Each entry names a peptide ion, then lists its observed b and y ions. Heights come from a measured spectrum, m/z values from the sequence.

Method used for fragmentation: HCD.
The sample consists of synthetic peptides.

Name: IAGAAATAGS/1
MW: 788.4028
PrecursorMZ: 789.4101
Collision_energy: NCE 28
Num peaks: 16
163.071 34 y2
185.128 51 b2
234.108 102 y3
242.150 102 b3
313.187 322 b4
335.156 203 y4
384.224 847 b5
406.193 339 y5
455.261 999 b6
477.230 237 y6
548.267 51 y7
556.309 677 b7
605.289 169 y8
627.346 626 b8
676.326 34 y9
684.367 237 b9

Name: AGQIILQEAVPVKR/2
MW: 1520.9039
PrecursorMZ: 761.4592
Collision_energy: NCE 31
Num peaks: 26
129.066 70 b2
175.119 170 y1
257.124 869 b3
303.214 50 y2
370.208 789 b4
402.282 20 y3
463.775 40 y8^2
483.293 460 b5
499.335 859 y4
520.317 80 y9^2
576.859 180 y10^2
596.377 180 b6
598.404 210 y5
633.401 140 y11^2
669.441 370 y6
697.430 40 y12^2
724.435 50 b7
725.941 50 y13^2
798.483 500 y7
853.478 80 b8
924.515 90 b9
926.542 809 y8
1023.583 70 b10
1039.626 999 y9
1152.710 569 y10
1265.794 90 y11

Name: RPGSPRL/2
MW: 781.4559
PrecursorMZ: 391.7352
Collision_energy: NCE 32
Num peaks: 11
132.102 110 y1
254.161 100 b2
311.183 60 b3
313.685 310 y6^2
326.188 320 b6^2
385.256 100 y3
398.215 519 b4
472.288 40 y4
495.267 100 b5
529.309 210 y5
626.362 999 y6

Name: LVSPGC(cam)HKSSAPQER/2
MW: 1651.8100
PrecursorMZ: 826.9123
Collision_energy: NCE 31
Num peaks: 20
175.119 109 y1
213.160 87 b2
300.192 22 b3
520.268 65 y9^2
529.273 152 y4
600.310 87 y5
628.794 43 y11^2
677.320 999 y12^2
687.342 87 y6
720.836 695 y13^2
751.356 43 b7
770.370 65 y14^2
774.374 304 y7
879.451 65 b8
902.469 174 y8
1039.528 109 y9
1124.552 43 b11
1256.580 43 y11
1353.633 87 y12
1440.665 43 y13

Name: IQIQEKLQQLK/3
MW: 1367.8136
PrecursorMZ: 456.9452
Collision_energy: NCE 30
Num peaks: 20
147.113 138 y1
242.150 551 b2
260.197 92 y2
355.234 23 b3
379.250 34 y6^2
388.255 69 y3
443.771 46 y7^2
483.293 11 b4
491.290 23 b8^2
507.801 184 y8^2
516.314 115 y4
564.343 999 y9^2
611.861 46 b10^2
628.372 448 y10^2
629.398 207 y5
740.430 46 b6
757.493 138 y6
886.536 230 y7
981.573 23 b8
1014.594 92 y8

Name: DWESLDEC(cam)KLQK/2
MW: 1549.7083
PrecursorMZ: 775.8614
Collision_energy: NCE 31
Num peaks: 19
147.113 233 y1
275.171 111 y2
302.114 999 b2
388.255 166 y3
431.156 311 b3
516.350 122 y4
518.188 133 b4
560.787 155 y9^2
625.308 200 y10^2
676.381 189 y5
718.348 100 y11^2
805.424 244 y6
920.451 533 y7
1033.535 278 y8
1120.567 699 y9
1163.467 33 b9
1249.609 377 y10
1276.551 100 b10
1404.610 44 b11

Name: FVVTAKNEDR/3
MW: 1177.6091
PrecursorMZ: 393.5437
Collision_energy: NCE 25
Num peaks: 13
175.119 70 y1
247.144 140 b2
290.146 60 y2
331.167 80 y5^2
366.685 140 y6^2
417.209 420 y7^2
419.188 30 y3
466.743 999 y8^2
516.278 210 y9^2
533.231 150 y4
661.326 90 y5
732.363 170 y6
833.411 90 y7

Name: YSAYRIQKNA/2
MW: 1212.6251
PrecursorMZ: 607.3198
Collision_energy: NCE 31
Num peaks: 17
204.098 400 y2
251.103 420 b2
322.140 100 b3
332.193 330 y3
446.754 50 y7^2
482.272 220 y8^2
505.775 250 b8^2
525.788 380 y9^2
562.796 999 b9^2
641.304 180 b5
729.437 90 y6
754.388 190 b6
882.447 619 b7
892.500 240 y7
963.537 400 y8
1010.542 649 b8
1050.569 300 y9

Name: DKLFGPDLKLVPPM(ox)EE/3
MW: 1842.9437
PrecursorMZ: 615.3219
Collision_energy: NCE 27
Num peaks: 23
148.060 150 y1
244.129 80 b2
277.103 120 y2
357.213 80 b3
424.138 40 y3
504.282 120 b4
507.785 20 b9^2
521.191 80 y4
561.303 40 b5
564.327 120 b10^2
613.861 959 b11^2
618.244 999 y5
658.356 20 b6
662.387 160 b12^2
710.914 50 b13^2
717.312 10 y6
773.383 70 b7
784.431 340 b14^2
848.953 100 b15^2
886.467 50 b8
1014.562 30 b9
1127.646 10 b10
1226.714 40 b11

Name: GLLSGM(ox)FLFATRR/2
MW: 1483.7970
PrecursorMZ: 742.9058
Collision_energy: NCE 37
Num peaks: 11
171.113 370 b2
175.119 999 y1
284.197 330 b3
331.220 70 y2
371.229 70 b4
382.232 50 y6^2
455.767 150 y7^2
503.305 60 y4
650.373 150 y5
763.457 80 y6
910.526 160 y7